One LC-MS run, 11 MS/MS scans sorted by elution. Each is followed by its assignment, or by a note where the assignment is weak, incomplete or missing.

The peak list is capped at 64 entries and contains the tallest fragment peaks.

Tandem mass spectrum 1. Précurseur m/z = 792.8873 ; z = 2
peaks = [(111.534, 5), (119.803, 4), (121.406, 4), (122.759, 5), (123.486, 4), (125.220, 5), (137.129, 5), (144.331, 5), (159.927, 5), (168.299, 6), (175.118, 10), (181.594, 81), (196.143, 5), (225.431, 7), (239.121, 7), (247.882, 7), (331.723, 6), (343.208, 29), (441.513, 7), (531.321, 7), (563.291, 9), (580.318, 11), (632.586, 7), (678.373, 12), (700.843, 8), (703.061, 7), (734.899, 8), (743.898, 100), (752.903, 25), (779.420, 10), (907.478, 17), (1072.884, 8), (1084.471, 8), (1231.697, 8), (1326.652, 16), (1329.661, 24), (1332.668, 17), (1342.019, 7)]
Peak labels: 743.898 is prec-H3PO4++; 343.208 is y3; 907.478 is b6; 678.373 is b4; 580.318 is y6-H3PO4; 175.118 is y1; 779.420 is b5
Peptide call: (tmtpro)-SQSATQPAS(ph)PAR
Conf.: 0.90

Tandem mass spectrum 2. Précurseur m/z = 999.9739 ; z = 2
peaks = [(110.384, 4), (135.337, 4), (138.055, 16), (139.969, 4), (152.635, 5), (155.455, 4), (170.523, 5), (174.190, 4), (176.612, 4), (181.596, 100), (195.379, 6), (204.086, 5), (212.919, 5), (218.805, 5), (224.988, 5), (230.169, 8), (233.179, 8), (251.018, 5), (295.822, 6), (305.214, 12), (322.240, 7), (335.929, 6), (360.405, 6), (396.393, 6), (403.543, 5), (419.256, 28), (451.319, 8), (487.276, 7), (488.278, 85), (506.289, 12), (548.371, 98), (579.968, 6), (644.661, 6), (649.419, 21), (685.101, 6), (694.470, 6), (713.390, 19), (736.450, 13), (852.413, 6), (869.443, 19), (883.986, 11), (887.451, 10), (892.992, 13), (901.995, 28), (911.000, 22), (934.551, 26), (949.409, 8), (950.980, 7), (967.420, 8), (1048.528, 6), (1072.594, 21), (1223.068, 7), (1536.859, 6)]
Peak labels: 548.371 is y2; 488.278 is b2-H3PO4; 419.256 is b1; 934.551 is y6; 649.419 is y3; 713.390 is b4-H3PO4; 736.450 is y4; 305.214 is cleaved tag; 967.420 is b6-H3PO4; 451.319 is y1; 950.980 is prec-H3PO4++
Peptide call: (tmtpro)-NS(ph)PQSS(ph)PTSTPK(tmtpro)
Conf.: 0.60
Lower-ranked matches: (tmtpro)-NSPQS(ph)S(ph)PTSTPK(tmtpro), 0.25; (tmtpro)-NS(ph)PQS(ph)SPTSTPK(tmtpro), 0.10
The doubt is over which residue is modified.

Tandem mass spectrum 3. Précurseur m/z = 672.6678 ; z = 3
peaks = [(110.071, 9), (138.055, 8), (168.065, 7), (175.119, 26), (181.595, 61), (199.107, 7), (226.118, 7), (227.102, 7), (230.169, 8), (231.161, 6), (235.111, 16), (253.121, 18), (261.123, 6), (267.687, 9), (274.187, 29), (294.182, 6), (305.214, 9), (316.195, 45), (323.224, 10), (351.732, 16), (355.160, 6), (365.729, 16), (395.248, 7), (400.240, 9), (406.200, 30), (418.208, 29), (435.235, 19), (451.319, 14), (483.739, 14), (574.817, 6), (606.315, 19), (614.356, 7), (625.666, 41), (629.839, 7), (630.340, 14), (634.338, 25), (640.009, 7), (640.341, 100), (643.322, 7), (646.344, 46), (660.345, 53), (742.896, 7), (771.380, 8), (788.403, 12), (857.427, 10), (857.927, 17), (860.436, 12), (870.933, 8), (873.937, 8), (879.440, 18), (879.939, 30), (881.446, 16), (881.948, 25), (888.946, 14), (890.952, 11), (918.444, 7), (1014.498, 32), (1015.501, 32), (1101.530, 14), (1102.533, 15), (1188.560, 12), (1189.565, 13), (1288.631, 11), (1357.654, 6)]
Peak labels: 660.345 is y5; 316.195 is b3-H3PO4++; 1015.501 is y8 isotope; 1014.498 is y8; 406.200 is b4-NH3++; 418.208 is y3-NH3; 175.119 is y1; 435.235 is y3; 365.729 is b4-H3PO4++; 1102.533 is y9 isotope; 1101.530 is y9; 1189.565 is y10 isotope; 788.403 is y6; 1188.560 is y10; 305.214 is cleaved tag; 771.380 is y6-NH3; 629.839 is b9-H3PO4++; 640.009 is prec-H3PO4+++; 643.322 is y5-NH3; 355.160 is internal PEQ; 231.161 is b1++
Peptide call: (tmtpro)-RTS(ph)VSSPEQPQPYR
Conf.: 0.90
Lower-ranked matches: (tmtpro)-RT(ph)SVSSPEQPQPYR, 0.10
The doubt is over which residue is modified.

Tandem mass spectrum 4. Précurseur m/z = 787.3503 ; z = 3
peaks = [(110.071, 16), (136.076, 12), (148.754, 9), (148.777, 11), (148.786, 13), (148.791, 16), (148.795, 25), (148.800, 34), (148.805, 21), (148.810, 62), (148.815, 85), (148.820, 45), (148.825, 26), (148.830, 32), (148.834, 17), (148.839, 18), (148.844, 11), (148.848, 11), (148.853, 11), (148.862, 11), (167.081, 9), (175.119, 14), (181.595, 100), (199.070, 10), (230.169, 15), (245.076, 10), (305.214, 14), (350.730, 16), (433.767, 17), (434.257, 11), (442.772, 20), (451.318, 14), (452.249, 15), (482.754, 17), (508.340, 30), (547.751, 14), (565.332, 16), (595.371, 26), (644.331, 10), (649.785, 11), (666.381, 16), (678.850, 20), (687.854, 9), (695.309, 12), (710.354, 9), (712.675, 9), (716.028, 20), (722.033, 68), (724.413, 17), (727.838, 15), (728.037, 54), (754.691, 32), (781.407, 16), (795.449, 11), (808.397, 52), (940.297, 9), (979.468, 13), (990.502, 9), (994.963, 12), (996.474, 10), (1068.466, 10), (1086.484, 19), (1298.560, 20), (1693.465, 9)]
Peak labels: 754.691 is prec-H3PO4+++; 508.340 is y2; 595.371 is y3; 724.413 is y4; 565.332 is b2; 781.407 is b4; 666.381 is b3; 452.249 is b1; 305.214 is cleaved tag; 451.318 is y1; 979.468 is b6-H3PO4; 795.449 is y5
Peptide call: (tmtpro)-M(ox)ITDT(ph)DDEDEAESGK(tmtpro)
Conf.: 0.99

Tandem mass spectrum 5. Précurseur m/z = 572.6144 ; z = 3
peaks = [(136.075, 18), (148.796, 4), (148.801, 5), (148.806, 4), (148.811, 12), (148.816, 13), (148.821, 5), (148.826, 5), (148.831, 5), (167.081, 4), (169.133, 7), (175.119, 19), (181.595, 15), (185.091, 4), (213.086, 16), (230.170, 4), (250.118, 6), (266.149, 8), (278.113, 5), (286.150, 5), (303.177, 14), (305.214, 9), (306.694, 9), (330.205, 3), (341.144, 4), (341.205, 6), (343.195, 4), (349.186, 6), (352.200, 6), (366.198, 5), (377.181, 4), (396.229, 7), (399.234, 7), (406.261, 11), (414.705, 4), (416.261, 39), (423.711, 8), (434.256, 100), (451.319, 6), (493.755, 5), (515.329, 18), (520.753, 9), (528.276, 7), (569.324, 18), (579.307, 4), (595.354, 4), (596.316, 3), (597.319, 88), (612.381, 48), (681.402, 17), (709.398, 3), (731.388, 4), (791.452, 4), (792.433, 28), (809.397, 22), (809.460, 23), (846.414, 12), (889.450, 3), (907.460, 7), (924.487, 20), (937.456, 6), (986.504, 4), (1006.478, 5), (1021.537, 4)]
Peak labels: 434.256 is b1; 597.319 is b2; 612.381 is y5; 416.261 is y3; 809.460 is y7-H3PO4; 809.397 is b4; 924.487 is y8-H3PO4; 175.119 is y1; 136.075 is Imm-Y; 569.324 is a2; 515.329 is y4; 681.402 is y6-H3PO4; 213.086 is internal PD; 303.177 is y2; 406.261 is a1; 306.694 is y5++; 305.214 is cleaved tag; 399.234 is y3-NH3; 341.205 is y6-H3PO4++; 937.456 is b5; 1006.478 is b6-H3PO4; 286.150 is y2-NH3; 1021.537 is y9-H3PO4; 185.091 is internal PD-CO; 595.354 is y5-NH3; 579.307 is b2-H2O; 341.144 is internal PDQ
Peptide call: (tmtpro)-EYPDQS(ph)PVLQR
Conf.: 0.99

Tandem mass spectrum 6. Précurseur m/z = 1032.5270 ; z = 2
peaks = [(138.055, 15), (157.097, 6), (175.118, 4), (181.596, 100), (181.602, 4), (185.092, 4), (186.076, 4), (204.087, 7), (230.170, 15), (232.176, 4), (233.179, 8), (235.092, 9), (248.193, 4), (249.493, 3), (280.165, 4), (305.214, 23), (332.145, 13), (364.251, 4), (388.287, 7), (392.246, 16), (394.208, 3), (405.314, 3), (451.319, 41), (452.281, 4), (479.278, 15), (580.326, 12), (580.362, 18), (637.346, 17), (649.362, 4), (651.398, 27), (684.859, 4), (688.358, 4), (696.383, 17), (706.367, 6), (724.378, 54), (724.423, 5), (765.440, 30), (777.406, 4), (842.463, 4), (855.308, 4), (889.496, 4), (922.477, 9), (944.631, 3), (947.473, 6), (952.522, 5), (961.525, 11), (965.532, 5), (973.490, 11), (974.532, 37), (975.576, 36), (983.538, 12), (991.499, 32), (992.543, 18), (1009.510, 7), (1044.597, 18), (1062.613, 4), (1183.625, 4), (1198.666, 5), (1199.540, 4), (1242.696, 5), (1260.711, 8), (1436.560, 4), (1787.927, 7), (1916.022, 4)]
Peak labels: 724.378 is b5; 451.319 is y1; 975.576 is y6; 991.499 is b8-H3PO4; 765.440 is y4; 651.398 is y3; 305.214 is cleaved tag; 1044.597 is y7-H3PO4; 580.362 is y2; 637.346 is b4; 696.383 is a5; 392.246 is b1; 479.278 is b2; 983.538 is prec-H3PO4++; 580.326 is b3; 922.477 is b7; 157.097 is internal SP-CO; 706.367 is b5-H2O; 1242.696 is y9-H3PO4; 185.092 is internal SP; 364.251 is a1
Peptide call: (tmtpro)-SSTGSPTS(ph)PINAEK(tmtpro)
Conf.: 0.98

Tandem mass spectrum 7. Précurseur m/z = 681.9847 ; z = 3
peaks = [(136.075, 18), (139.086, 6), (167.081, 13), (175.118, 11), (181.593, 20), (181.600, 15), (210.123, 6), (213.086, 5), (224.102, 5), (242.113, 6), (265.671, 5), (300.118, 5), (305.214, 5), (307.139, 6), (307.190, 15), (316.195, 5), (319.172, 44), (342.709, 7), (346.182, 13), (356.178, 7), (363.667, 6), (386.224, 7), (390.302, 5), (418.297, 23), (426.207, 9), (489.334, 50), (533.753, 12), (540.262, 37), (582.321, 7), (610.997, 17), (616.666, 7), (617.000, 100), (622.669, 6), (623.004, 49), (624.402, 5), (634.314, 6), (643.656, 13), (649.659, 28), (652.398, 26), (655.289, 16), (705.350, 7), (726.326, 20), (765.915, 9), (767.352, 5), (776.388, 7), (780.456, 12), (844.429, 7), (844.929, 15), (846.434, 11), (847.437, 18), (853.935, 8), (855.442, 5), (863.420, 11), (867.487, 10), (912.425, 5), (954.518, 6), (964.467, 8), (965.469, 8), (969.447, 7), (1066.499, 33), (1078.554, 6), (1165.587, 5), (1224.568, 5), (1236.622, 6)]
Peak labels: 319.172 is y3; 863.420 is y9; 175.118 is y1; 965.469 is y10 isotope; 964.467 is y10; 705.350 is y7; 356.178 is b3-H2O++; 776.388 is y8; 634.314 is y6; 265.671 is b2-H3PO4++; 316.195 is b3-H3PO4++; 305.214 is cleaved tag
Peptide call: (tmtpro)-S(ph)RTAS(ph)LTSAASIDGSR
Conf.: 0.55
Lower-ranked matches: (tmtpro)-S(ph)RT(ph)ASLTSAASIDGSR, 0.30
The doubt is over which residue is modified.

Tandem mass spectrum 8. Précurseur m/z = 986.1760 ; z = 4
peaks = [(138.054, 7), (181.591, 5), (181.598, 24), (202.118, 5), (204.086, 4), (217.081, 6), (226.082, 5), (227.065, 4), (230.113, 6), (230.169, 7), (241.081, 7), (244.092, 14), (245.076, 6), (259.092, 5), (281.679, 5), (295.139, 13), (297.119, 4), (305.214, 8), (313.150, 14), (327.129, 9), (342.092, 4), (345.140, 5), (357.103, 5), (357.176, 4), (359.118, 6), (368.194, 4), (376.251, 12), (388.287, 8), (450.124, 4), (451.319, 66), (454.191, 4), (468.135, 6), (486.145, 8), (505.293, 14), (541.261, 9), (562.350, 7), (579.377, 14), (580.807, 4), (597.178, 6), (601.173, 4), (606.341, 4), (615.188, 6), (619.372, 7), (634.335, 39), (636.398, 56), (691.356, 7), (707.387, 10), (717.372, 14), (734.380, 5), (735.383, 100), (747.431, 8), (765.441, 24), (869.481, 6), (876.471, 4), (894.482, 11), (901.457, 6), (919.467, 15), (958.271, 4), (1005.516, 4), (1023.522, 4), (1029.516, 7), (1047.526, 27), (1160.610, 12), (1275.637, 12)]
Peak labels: 735.383 is b4; 451.319 is y1; 636.398 is y3; 634.335 is b3; 1047.526 is b7; 765.441 is y4; 919.467 is b6; 717.372 is b4-H2O; 505.293 is b2; 313.150 is internal PSQ; 244.092 is internal DQ; 579.377 is y2; 295.139 is internal PSQ-H2O; 376.251 is b1; 1160.610 is b8; 1275.637 is b9; 894.482 is y5; 707.387 is a4; 541.261 is internal PSQLD; 327.129 is internal QDT-H2O; 305.214 is cleaved tag; 747.431 is y4-H2O; 619.372 is y3-NH3; 241.081 is internal EE-H2O; 562.350 is y2-NH3; 1029.516 is b7-H2O; 230.113 is internal TQ; 901.457 is b6-H2O; 359.118 is internal DQD; 245.076 is internal DE; 217.081 is internal DT; 259.092 is internal EE; 202.118 is internal TQ-CO; 345.140 is internal QDT; 281.679 is y2-NH3++; 876.471 is y5-H2O; 1023.522 is y6; 227.065 is internal DE-H2O; 357.176 is internal QLD; 606.341 is a3; 1005.516 is y6-H2O
Peptide call: (tmtpro)-AEETPSQLDQDTQVQDMDEGS(ph)DDEEEGQK(tmtpro)
Conf.: 0.60
Lower-ranked matches: (tmtpro)-AEETPSQLDQDT(ph)QVQDMDEGSDDEEEGQK(tmtpro), 0.40
The doubt is over which residue is modified.

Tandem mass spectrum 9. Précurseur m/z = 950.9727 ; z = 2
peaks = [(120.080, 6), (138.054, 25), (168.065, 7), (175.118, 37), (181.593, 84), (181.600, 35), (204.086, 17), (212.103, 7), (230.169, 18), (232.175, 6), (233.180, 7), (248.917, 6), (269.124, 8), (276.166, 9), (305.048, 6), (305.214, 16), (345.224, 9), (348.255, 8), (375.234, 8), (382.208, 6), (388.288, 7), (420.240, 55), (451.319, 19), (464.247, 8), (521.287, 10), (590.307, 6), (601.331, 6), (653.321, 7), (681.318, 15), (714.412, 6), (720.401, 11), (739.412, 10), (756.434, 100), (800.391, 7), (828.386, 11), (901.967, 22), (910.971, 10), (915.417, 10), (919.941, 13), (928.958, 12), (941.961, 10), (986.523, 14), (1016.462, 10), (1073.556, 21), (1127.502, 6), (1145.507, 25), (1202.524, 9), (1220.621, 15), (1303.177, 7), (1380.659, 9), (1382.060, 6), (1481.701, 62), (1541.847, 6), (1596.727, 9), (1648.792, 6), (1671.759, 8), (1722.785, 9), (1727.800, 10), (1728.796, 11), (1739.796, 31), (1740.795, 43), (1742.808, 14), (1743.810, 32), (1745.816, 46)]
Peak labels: 756.434 is y7; 1481.701 is y13; 420.240 is b1; 175.118 is y1; 1145.507 is b7; 1073.556 is y10; 305.214 is cleaved tag; 1220.621 is y11; 681.318 is b3; 986.523 is y9; 828.386 is b4; 915.417 is b5; 521.287 is b2; 1016.462 is b6; 739.412 is y7-NH3; 941.961 is prec-H2O++; 1380.659 is y12; 1202.524 is b8; 276.166 is y2; 375.234 is y3; 269.124 is internal GPN; 800.391 is a4; 212.103 is internal PN; 653.321 is a3; 382.208 is internal GPNL; 1127.502 is b7-H2O; 120.080 is Imm-F
Peptide call: (tmtpro)-DTC(cam)FSTEGPNLVTR
Conf.: 0.99

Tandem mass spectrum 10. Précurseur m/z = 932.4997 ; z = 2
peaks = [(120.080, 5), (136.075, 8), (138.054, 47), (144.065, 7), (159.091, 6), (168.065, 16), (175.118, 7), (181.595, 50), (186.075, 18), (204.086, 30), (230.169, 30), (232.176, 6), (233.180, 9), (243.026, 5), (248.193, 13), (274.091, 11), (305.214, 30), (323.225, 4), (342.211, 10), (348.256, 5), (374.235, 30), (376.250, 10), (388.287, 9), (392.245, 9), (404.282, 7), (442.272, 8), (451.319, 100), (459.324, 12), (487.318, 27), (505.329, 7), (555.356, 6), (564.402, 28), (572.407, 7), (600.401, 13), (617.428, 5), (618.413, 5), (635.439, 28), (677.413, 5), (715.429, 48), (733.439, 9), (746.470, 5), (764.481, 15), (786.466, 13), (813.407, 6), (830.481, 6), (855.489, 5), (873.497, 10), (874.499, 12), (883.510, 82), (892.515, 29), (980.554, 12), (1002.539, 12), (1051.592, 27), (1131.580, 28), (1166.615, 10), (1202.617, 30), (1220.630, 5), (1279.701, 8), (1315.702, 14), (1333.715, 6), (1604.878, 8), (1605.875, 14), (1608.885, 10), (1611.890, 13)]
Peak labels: 451.319 is y1; 883.510 is prec-H3PO4++; 715.429 is b4-H3PO4; 305.214 is cleaved tag; 1202.617 is b9-H3PO4; 1131.580 is b8-H3PO4; 635.439 is y3; 564.402 is y2; 487.318 is b2-H3PO4; 1051.592 is y7; 764.481 is y4; 1315.702 is b10-H3PO4; 600.401 is b3-H3PO4; 786.466 is b5-H3PO4; 1002.539 is b7-H3PO4; 980.554 is y6; 1166.615 is y8; 873.497 is b6-H3PO4; 1279.701 is y9; 813.407 is b4; 617.428 is y3-H2O; 618.413 is y3-NH3; 746.470 is y4-H2O
Peptide call: (tmtpro)-S(ph)LLDASEEAIK(tmtpro)
Conf.: 0.99

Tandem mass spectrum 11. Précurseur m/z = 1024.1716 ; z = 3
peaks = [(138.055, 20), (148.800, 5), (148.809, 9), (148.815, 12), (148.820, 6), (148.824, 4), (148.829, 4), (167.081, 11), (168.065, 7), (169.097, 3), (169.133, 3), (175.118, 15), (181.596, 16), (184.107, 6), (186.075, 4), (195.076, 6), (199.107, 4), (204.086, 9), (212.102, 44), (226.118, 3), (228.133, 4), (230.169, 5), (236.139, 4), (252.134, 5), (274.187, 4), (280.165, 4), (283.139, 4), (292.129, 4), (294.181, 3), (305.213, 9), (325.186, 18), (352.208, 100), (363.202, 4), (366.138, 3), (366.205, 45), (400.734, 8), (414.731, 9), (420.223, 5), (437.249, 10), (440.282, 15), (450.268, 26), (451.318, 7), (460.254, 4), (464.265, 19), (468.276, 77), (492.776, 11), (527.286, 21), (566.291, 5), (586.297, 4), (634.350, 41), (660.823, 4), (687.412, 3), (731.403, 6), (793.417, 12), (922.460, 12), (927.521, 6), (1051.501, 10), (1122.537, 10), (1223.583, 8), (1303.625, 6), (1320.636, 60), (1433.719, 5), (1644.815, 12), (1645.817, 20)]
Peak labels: 468.276 is b1; 1320.636 is y11; 634.350 is b3-H3PO4; 1645.817 is y14 isotope; 325.186 is internal PNL; 175.118 is y1; 440.282 is a1; 1644.815 is y14; 922.460 is y7; 793.417 is y6; 437.249 is y3; 1051.501 is y8; 1122.537 is y9; 305.213 is cleaved tag; 1223.583 is y10; 927.521 is b6-H3PO4; 731.403 is b4-H3PO4; 1433.719 is y12; 566.291 is y4; 420.223 is y3-NH3; 274.187 is y2; 283.139 is internal APN; 660.823 is y11++; 294.181 is internal PPV
Peptide call: (tmtpro)-YPS(ph)PPVGSVSAPNLPTAEENLEYVR
Conf.: 0.99

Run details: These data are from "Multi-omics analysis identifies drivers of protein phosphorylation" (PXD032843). Sample origin: Mus musculus. Conditions of this sample: strain: Collaborative Cross strains (mixed in multiplex); material: heart; treatment: fasted 6 hours; extract: Fe-NTA phosphopeptide enrichment; multiplexed samples: male and female mice of 58 Collaborative Cross strains plus pooled reference. Proteins were subjected to digestion with trypsin. Which fragmentation method? HCD.